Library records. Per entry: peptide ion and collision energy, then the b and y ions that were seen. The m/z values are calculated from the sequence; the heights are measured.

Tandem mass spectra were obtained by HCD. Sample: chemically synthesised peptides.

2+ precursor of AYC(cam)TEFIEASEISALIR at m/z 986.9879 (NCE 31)
m/z 1088.595: 1000 y10
m/z 1201.679: 550 y11
m/z 959.552: 510 y9
m/z 1348.747: 450 y12
m/z 888.515: 410 y8
m/z 559.356: 200 y5
m/z 395.138: 190 b3
m/z 672.440: 170 y6
m/z 801.483: 150 y7
m/z 1477.790: 140 y13
m/z 1578.837: 120 y14
m/z 175.119: 110 y1
m/z 235.108: 110 b2
m/z 772.297: 110 b6
m/z 625.229: 90 b5
m/z 288.203: 80 y2
m/z 472.324: 80 y4
m/z 401.287: 70 y3
m/z 885.381: 40 b7
m/z 1014.424: 40 b8
m/z 496.186: 30 b4
m/z 1085.461: 10 b9

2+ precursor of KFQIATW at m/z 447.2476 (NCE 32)
m/z 205.097: 1000 y1
m/z 306.145: 500 y2
m/z 689.398: 230 b6
m/z 404.229: 210 b3
m/z 517.313: 210 b4
m/z 588.350: 210 b5
m/z 276.171: 50 b2

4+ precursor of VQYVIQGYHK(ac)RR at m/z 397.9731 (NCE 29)
m/z 493.768: 1000 y7(2+)
m/z 429.738: 800 y6(2+)
m/z 228.134: 660 b2
m/z 550.310: 620 y8(2+)
m/z 391.198: 610 b3
m/z 599.844: 180 y9(2+)
m/z 175.119: 170 y1
m/z 490.266: 160 b4
m/z 319.696: 60 y4(2+)
m/z 401.228: 60 y5(2+)
m/z 603.350: 20 b5
m/z 681.375: 20 y10(2+)
m/z 501.326: 10 y3

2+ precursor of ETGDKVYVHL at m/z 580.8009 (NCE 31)
m/z 269.161: 1000 y2
m/z 515.254: 540 b9(2+)
m/z 516.280: 380 y9(2+)
m/z 892.441: 380 b8
m/z 465.756: 210 y8(2+)
m/z 531.293: 210 y4
m/z 930.504: 170 y8
m/z 368.229: 140 y3
m/z 630.361: 140 y5
m/z 231.098: 130 b2
m/z 793.373: 120 b7
m/z 758.456: 100 y6
m/z 379.732: 90 y6(2+)
m/z 873.483: 50 y7
m/z 403.146: 40 b4
m/z 437.245: 40 y7(2+)
m/z 1029.500: 30 b9
m/z 1031.552: 30 y9
m/z 132.102: 20 y1

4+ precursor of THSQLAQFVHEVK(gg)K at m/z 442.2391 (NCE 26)
m/z 454.204: 1000 b4
m/z 567.289: 810 b5
m/z 600.330: 750 y9(2+)
m/z 564.812: 650 y8(2+)
m/z 500.782: 510 y7(2+)
m/z 377.714: 320 y5(2+)
m/z 239.114: 260 b2
m/z 754.421: 260 y5
m/z 638.326: 190 b6
m/z 617.362: 150 y4
m/z 427.248: 140 y6(2+)
m/z 284.148: 110 b5(2+)
m/z 389.251: 100 y2
m/z 319.666: 90 b6(2+)
m/z 488.319: 90 y3
m/z 853.489: 80 y6
m/z 326.146: 70 b3
m/z 656.872: 70 y10(2+)
m/z 766.384: 50 b7
m/z 1000.557: 40 y7
m/z 147.113: 30 y1
m/z 227.606: 30 b4(2+)
m/z 376.877: 30 y8(3+)
m/z 383.696: 20 b7(2+)
m/z 639.815: 20 b11(2+)
m/z 244.663: 10 y3(2+)
m/z 334.191: 10 y7(3+)
m/z 1012.521: 10 b9

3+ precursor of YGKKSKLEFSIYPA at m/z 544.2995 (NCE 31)
m/z 187.108: 1000 y2
m/z 641.364: 280 b11(2+)
m/z 641.856: 200 y11(2+)
m/z 722.895: 190 b12(2+)
m/z 584.822: 130 b10(2+)
m/z 541.306: 50 b9(2+)
m/z 350.171: 40 y3
m/z 934.536: 30 b8
m/z 1081.604: 30 b9
m/z 349.187: 20 b3
m/z 692.409: 20 b6
m/z 805.493: 20 b7
m/z 1168.636: 20 b10
m/z 1281.720: 20 b11
m/z 467.771: 10 b8(2+)
m/z 477.282: 10 b4
m/z 1282.704: 10 y11

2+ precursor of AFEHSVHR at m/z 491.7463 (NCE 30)
m/z 498.278: 1000 y4
m/z 318.172: 850 y5(2+)
m/z 635.337: 790 y5
m/z 175.119: 730 y1
m/z 764.380: 700 y6
m/z 456.228: 510 y7(2+)
m/z 219.113: 470 b2
m/z 382.694: 450 y6(2+)
m/z 411.246: 270 y3
m/z 312.178: 180 y2
m/z 485.214: 150 b4
m/z 348.155: 50 b3
m/z 572.246: 50 b5
m/z 808.374: 50 b7
m/z 671.315: 40 b6

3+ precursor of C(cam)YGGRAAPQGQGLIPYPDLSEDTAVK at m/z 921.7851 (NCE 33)
m/z 1074.531: 1000 y10
m/z 1334.647: 965 y12
m/z 736.320: 914 b7
m/z 602.270: 862 b12(2+)
m/z 1203.532: 328 b12
m/z 1316.616: 328 b13
m/z 961.431: 310 b9
m/z 862.452: 276 y8
m/z 537.769: 259 y10(2+)
m/z 1018.452: 259 b10
m/z 1429.700: 259 b14
m/z 573.759: 241 b11(2+)
m/z 418.266: 190 y4
m/z 533.293: 190 y5
m/z 977.479: 190 y9
m/z 749.368: 172 y7
m/z 147.113: 155 y1
m/z 594.245: 138 b5
m/z 662.336: 138 y6
m/z 619.301: 121 y11(2+)
m/z 665.282: 121 b6
m/z 246.181: 103 y2
m/z 509.730: 103 b10(2+)
m/z 1237.595: 103 y11
m/z 658.812: 86 b13(2+)
m/z 715.354: 86 b14(2+)
m/z 833.372: 86 b8
m/z 481.219: 69 b9(2+)
m/z 324.101: 52 b2

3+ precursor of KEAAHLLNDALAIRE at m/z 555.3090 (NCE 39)
m/z 537.278: 1000 b5
m/z 488.283: 790 y4
m/z 672.404: 680 y6
m/z 601.367: 620 y5
m/z 901.474: 550 y8
m/z 269.143: 500 b5(2+)
m/z 1014.558: 320 y9
m/z 787.431: 300 y7
m/z 400.219: 250 b4
m/z 417.246: 250 y3
m/z 650.362: 250 b6
m/z 325.685: 170 b6(2+)
m/z 496.762: 170 b9(2+)
m/z 304.162: 130 y2
m/z 1127.642: 130 y10
m/z 439.248: 60 b8(2+)
m/z 258.145: 50 b2
m/z 532.280: 50 b10(2+)
m/z 329.182: 40 b3
m/z 382.227: 40 b7(2+)
m/z 632.854: 40 y11(2+)
m/z 763.446: 30 b7
m/z 1063.553: 30 b10
m/z 148.060: 20 y1
m/z 301.187: 20 y5(2+)
m/z 624.341: 20 b12(2+)
m/z 768.412: 20 y14(2+)
m/z 992.516: 20 b9
m/z 703.891: 10 y13(2+)
m/z 877.489: 10 b8

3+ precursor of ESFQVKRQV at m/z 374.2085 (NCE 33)
m/z 530.341: 1000 y4
m/z 629.409: 967 y5
m/z 402.246: 391 y3
m/z 452.772: 380 y7(2+)
m/z 757.468: 380 y6
m/z 315.208: 185 y5(2+)
m/z 496.288: 185 y8(2+)
m/z 265.674: 163 y4(2+)
m/z 379.238: 152 y6(2+)
m/z 118.086: 120 y1
m/z 246.145: 22 y2

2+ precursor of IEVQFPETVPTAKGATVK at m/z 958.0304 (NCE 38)
m/z 243.134: 1000 b2
m/z 872.520: 830 y9
m/z 1298.731: 410 y13
m/z 342.202: 220 b3
m/z 475.287: 200 y5
m/z 603.382: 170 y6
m/z 674.420: 90 y7
m/z 1072.636: 90 y11
m/z 470.261: 80 b4
m/z 971.588: 80 y10
m/z 1445.800: 60 y14
m/z 617.329: 50 b5
m/z 147.113: 40 y1
m/z 418.266: 40 y4
m/z 649.869: 40 y13(2+)
m/z 775.467: 40 y8
m/z 246.181: 30 y2
m/z 347.229: 30 y3
m/z 1201.679: 30 y12
m/z 436.764: 10 y9(2+)

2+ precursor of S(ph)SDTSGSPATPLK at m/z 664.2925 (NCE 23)
m/z 770.441: 1000 y8
m/z 626.387: 970 y6
m/z 357.250: 950 y3
m/z 958.520: 830 y10
m/z 857.473: 810 y9
m/z 471.112: 250 b4
m/z 713.419: 240 y7
m/z 458.297: 170 y4
m/z 479.764: 150 y10(2+)
m/z 370.065: 140 b3
m/z 971.335: 130 b10
m/z 702.198: 120 b7
m/z 1073.547: 110 y11
m/z 147.113: 100 y1
m/z 255.038: 90 b2
m/z 558.144: 50 b5
m/z 529.334: 30 y5
m/z 537.277: 30 y11(2+)
m/z 870.288: 30 b9
m/z 1181.472: 30 b12

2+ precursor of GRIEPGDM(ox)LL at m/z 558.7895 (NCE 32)
m/z 725.358: 1000 b7
m/z 872.393: 840 b8
m/z 456.257: 700 b4
m/z 436.700: 490 b8(2+)
m/z 245.186: 160 y2
m/z 363.182: 160 b7(2+)
m/z 661.323: 140 y6
m/z 985.477: 130 b9
m/z 610.331: 100 b6
m/z 132.102: 90 y1
m/z 214.130: 60 b2
m/z 493.242: 60 b9(2+)
m/z 327.214: 40 b3
m/z 553.309: 30 b5
m/z 392.221: 10 y3

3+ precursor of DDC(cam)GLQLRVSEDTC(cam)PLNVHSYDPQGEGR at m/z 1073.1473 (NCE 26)
m/z 643.316: 1000 y6
m/z 1288.063: 938 b22(2+)
m/z 1145.497: 375 y10
m/z 1008.438: 312 y9
m/z 573.252: 250 y10(2+)
m/z 1105.502: 250 b19(2+)
m/z 784.876: 188 y14(2+)
m/z 915.415: 188 y16(2+)
m/z 1036.972: 188 b18(2+)
m/z 921.406: 125 y8
m/z 1149.018: 125 b20(2+)
m/z 1388.611: 125 b12
m/z 679.808: 62 y12(2+)
m/z 758.343: 62 y7
m/z 1230.550: 62 b21(2+)
m/z 1244.565: 62 y11
m/z 1358.608: 62 y12
m/z 1493.651: 62 b26(2+)